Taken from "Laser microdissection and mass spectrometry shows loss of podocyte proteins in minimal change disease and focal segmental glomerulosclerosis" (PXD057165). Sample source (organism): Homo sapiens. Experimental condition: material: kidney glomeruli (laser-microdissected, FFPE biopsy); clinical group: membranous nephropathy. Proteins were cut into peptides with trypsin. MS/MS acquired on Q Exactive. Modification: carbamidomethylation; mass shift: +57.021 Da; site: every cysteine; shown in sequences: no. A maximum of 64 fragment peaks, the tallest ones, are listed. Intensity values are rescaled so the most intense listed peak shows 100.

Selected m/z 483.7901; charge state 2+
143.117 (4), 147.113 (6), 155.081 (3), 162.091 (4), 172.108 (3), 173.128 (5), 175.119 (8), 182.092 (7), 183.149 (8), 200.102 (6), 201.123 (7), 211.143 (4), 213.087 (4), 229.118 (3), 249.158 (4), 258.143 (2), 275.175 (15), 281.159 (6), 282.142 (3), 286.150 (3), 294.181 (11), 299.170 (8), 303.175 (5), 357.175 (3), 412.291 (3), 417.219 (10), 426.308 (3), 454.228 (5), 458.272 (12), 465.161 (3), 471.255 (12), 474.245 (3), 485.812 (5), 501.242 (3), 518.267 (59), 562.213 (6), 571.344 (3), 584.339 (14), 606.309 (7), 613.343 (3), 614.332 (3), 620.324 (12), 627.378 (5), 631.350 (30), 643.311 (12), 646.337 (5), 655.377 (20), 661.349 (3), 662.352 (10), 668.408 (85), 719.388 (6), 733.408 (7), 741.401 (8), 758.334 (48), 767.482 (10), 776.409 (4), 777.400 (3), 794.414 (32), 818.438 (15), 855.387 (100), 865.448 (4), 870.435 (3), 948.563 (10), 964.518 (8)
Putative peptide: QAVPISVPR (0.98)
Modifications: none
Formula: C43H75N13O12
Monoisotopic mass: 965.5658 Da
Neutral mass: 965.566 Da
Fragment matches:
175.119 → y1
458.272 → y4
668.408 → y6
767.482 → y7
200.102 → b2
299.170 → b3
182.092 → b2-18
281.159 → b3-18
282.142 → b3-17
172.108 → a2